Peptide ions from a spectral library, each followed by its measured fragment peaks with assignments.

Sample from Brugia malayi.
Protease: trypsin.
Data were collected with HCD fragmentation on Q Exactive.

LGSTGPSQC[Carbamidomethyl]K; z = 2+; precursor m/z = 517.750
[921.404,0.48] <y9>,
[864.383,0.25] <y8>,
[777.350,0.25] <y7>,
[676.305,0.75] <y6>,
[619.284,0.51] <y5>,
[522.231,0.18] <y4>,
[508.740,0.18] <p-18^2>,
[499.738,0.15],
[474.301,1.00],
[454.275,0.39],
[418.173,0.20] <y3-17>,
[417.190,0.13] <y3-18>,
[414.686,0.12],
[413.236,0.18],
[347.227,0.18],
[313.150,0.16] <int(PSQ)>,
[310.146,0.17] <y5^2>,
[307.142,0.55] <y2>,
[295.139,0.12] <int(PSQ-18)>,
[260.196,0.19],
[259.139,0.14],
[258.143,0.41] <b3>,
[256.176,0.14],
[240.133,0.37] <b3-18>,
[239.149,0.37],
[230.113,0.15],
[228.097,0.12],
[215.138,0.12],
[213.086,0.12],
[210.087,0.12],
[203.102,0.15],
[201.123,0.23],
[200.102,0.16],
[199.107,0.15],
[197.128,0.14],
[189.087,0.11] <int(ST)>,
[185.091,0.26] <int(PS)>,
[183.112,0.12],
[181.097,0.12],
[175.118,0.51],
[175.107,0.12],
[173.128,0.27],
[171.112,0.83] <b2>,
[171.075,0.18] <int(ST-18)>,
[167.081,0.13] <int(PS-18)>,
[161.092,0.11] <int(ST-28)>,
[158.092,0.16],
[157.097,0.18] <int(PS-28)>,
[155.081,0.16] <int(GP)>,
[147.112,0.83] <y1>,
[143.117,0.53] <a2>,
[143.081,0.17],
[141.101,0.20],
[133.060,0.13],
[133.043,0.11] <C(cam) immonium>,
[130.086,0.87] <y1-17>,
[129.102,0.94] <y1-18>,
[129.066,0.16],
[127.086,0.21] <int(GP-28)>,
[116.070,0.24],
[115.086,0.19],
[112.087,0.11],
[110.071,0.43],
[101.071,0.22] <Q immonium>
Reliability: almost certain, 99%

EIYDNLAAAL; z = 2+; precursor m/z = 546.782
[890.422,0.07] <b8>,
[873.393,0.13] <b8-17>,
[819.379,0.08] <b7>,
[802.362,0.11] <b7-17>,
[801.371,0.11] <b7-18>,
[760.307,0.05],
[748.348,0.11] <b6>,
[730.337,0.22] <b6-18>,
[648.296,0.07],
[635.264,0.14] <b5>,
[618.236,0.05] <b5-17>,
[617.251,0.12] <b5-18>,
[506.222,0.08] <int(IYDN)>,
[503.211,0.06] <b4-18>,
[461.202,0.06],
[414.197,0.06] <int(DNLA)>,
[410.196,0.08],
[397.169,0.06],
[393.138,0.24] <int(YDN)>,
[375.129,0.07],
[369.175,0.05],
[343.159,0.11] <int(DNL)>,
[288.201,0.06],
[279.096,0.19] <int(YD)>,
[249.158,0.05],
[249.122,0.06],
[246.180,0.10],
[243.133,0.13] <b2>,
[233.164,0.10],
[230.076,0.14] <int(DN)>,
[228.133,0.13] <int(NL)>,
[225.122,0.09] <b2-18>,
[215.138,0.44] <a2>,
[214.117,0.07] <int(AAA)>,
[203.138,0.41] <y2>,
[201.122,0.08],
[200.138,0.07] <int(NL-28)>,
[197.128,0.25],
[187.143,0.05],
[185.128,0.06] <y2-18>,
[183.149,0.07],
[183.112,0.06],
[182.081,0.06],
[175.118,0.15],
[173.128,0.22],
[170.117,0.07],
[167.092,0.05],
[159.091,0.09],
[157.133,0.12],
[147.112,0.20],
[143.081,0.19] <int(AA)>,
[141.102,0.05],
[136.075,1.00] <Y immonium>,
[132.101,0.75] <y1>,
[130.086,0.13],
[129.102,0.24],
[129.065,0.12],
[128.107,0.07],
[120.080,0.66],
[115.086,0.15] <int(AA-28)>,
[110.071,0.14],
[103.054,0.06],
[102.055,0.11] <a1>,
[101.071,0.09]
Reliability: almost certain, 99%

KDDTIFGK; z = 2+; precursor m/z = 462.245
[795.387,0.40] <y7>,
[720.355,0.04] <b6>,
[680.361,0.11] <y6>,
[573.289,0.05] <b5>,
[565.334,0.09] <y5>,
[555.277,0.04] <b5-18>,
[545.292,0.04] <a5>,
[475.287,0.04],
[464.287,0.05] <y4>,
[453.732,0.41] <p-17^2>,
[443.178,0.04] <b4-17>,
[442.193,0.06] <b4-18>,
[427.183,0.08],
[425.166,0.06],
[419.225,0.06],
[399.187,0.05],
[359.155,0.07] <b3>,
[359.028,0.08],
[351.202,0.41] <y3>,
[342.130,0.08] <b3-17>,
[332.108,0.20] <int(DDT)>,
[314.098,0.23] <int(DDT-18)>,
[312.155,0.06],
[304.113,0.05],
[296.088,0.04],
[286.103,0.06],
[244.129,0.10] <b2>,
[231.061,0.15] <int(DD)>,
[227.103,0.08] <b2-17>,
[226.118,0.09] <b2-18>,
[219.149,0.06],
[217.082,0.04] <int(DT)>,
[216.098,0.03],
[215.139,0.04] <int(TI)>,
[209.092,0.05],
[204.134,0.54] <y2>,
[203.066,0.06] <int(DD-28)>,
[201.124,0.06],
[199.108,0.04],
[199.071,0.05] <int(DT-18)>,
[187.144,0.11] <int(TI-28)>,
[187.108,0.09] <y2-17>,
[186.124,0.16] <y2-18>,
[185.092,0.03],
[185.055,0.05],
[181.097,0.04],
[175.119,0.08],
[173.128,0.07],
[169.097,0.05],
[158.092,0.09],
[147.113,0.34] <y1>,
[143.118,0.06],
[141.102,0.07],
[139.087,0.03],
[136.076,0.06],
[130.086,0.37] <y1-17>,
[129.102,1.00] <y1-18>,
[120.081,0.76] <F immonium>,
[112.076,0.04],
[110.072,0.07],
[103.054,0.04],
[102.055,0.04],
[101.108,0.07] <a1>,
[101.071,0.07]
Reliability: almost certain, 99%

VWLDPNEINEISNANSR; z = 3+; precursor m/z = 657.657
[1210.569,0.08] <b10>,
[1115.591,0.07],
[1004.471,0.29] <y9>,
[987.451,0.07] <y9-17>,
[986.552,0.07],
[967.486,0.08] <b8>,
[890.430,0.15] <y8>,
[854.401,0.25] <b7>,
[774.400,0.15],
[761.387,0.34] <y7>,
[729.350,0.07] <y13^2>,
[697.312,0.07] <int(PNEINE)>,
[661.315,0.08],
[648.304,1.00] <y6>,
[631.276,0.07] <y6-17>,
[619.652,0.07],
[561.273,0.23] <y5>,
[514.265,0.13] <b4>,
[456.172,0.09] <int(DPNE)>,
[447.229,0.17] <y4>,
[376.193,0.12] <y3>,
[359.166,0.07] <y3-17>,
[357.175,0.09] <int(NEI)>,
[341.144,0.43] <int(PNE)>,
[312.155,0.11],
[310.175,0.08],
[286.154,0.44] <b2>,
[273.118,0.07] <int(SNA)>,
[262.150,0.08] <y2>,
[258.159,0.31] <a2>,
[245.123,0.07] <y2-17>,
[244.092,0.24] <int(NE)>,
[231.097,0.08],
[226.082,0.17] <int(NE-18)>,
[216.097,0.11] <int(NE-28)>,
[215.138,0.10],
[213.138,0.07],
[213.086,0.19] <int(DP)>,
[212.102,0.40] <int(PN)>,
[202.082,0.20] <int(SN)>,
[201.123,0.14],
[199.071,0.07],
[197.128,0.08],
[187.086,0.23],
[185.092,0.10] <int(DP-28)>,
[185.055,0.09],
[183.112,0.17],
[175.118,0.22] <y1>,
[173.128,0.10],
[167.081,0.11],
[159.091,0.26] <W immonium>,
[158.092,0.16] <y1-17>,
[157.060,0.08],
[147.112,0.12],
[136.075,0.29],
[132.080,0.13],
[130.065,0.11],
[129.102,0.10],
[129.066,0.08],
[127.086,0.48],
[120.081,0.14],
[112.087,0.08] <R-17 immonium>,
[110.071,0.14],
[102.055,0.26] <E immonium>
Reliability: almost certain, 99%

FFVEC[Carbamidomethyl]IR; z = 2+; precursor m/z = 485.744
[823.410,0.05] <y6>,
[719.333,0.02],
[710.331,0.02],
[708.361,0.01],
[676.342,0.22] <y5>,
[597.249,0.01],
[577.274,0.10] <y4>,
[448.232,0.05] <y3>,
[431.205,0.01] <y3-17>,
[421.172,0.01],
[389.147,0.02] <int(VEC[Carbamidomethyl])>,
[367.195,0.02],
[298.139,0.02],
[295.143,0.05] <b2>,
[290.080,0.01] <int(EC[Carbamidomethyl])>,
[288.202,0.02] <y2>,
[274.121,0.01] <int(C[Carbamidomethyl]I)>,
[272.069,0.02] <int(EC[Carbamidomethyl]-18)>,
[271.176,0.02] <y2-17>,
[267.148,0.16] <a2>,
[261.159,0.01],
[257.123,0.01],
[256.092,0.01],
[253.117,0.03],
[246.126,0.04] <int(C[Carbamidomethyl]I-28)>,
[242.149,0.01],
[234.123,0.01],
[233.164,0.03],
[229.118,0.03] <int(VE)>,
[219.148,0.03],
[219.112,0.03],
[204.134,0.02],
[201.123,0.03] <int(VE-28)>,
[199.180,0.01],
[191.117,0.03],
[187.107,0.01],
[186.087,0.02],
[183.112,0.02],
[182.081,0.12],
[175.118,0.08] <y1>,
[173.128,0.04],
[170.060,0.01],
[165.054,0.09],
[158.092,0.03] <y1-17>,
[157.133,0.01],
[156.113,0.01],
[147.112,0.03],
[147.043,0.02],
[141.065,0.01],
[136.075,0.17],
[133.043,0.04] <C(cam) immonium>,
[130.086,0.02],
[130.065,0.02],
[129.102,0.04],
[129.066,0.03],
[123.044,0.02],
[120.081,1.00] <F immonium>,
[119.049,0.02],
[116.070,0.01],
[115.087,0.01],
[110.071,0.04],
[103.054,0.06],
[102.055,0.01] <E immonium>,
[101.071,0.01]
Reliability: almost certain, 99%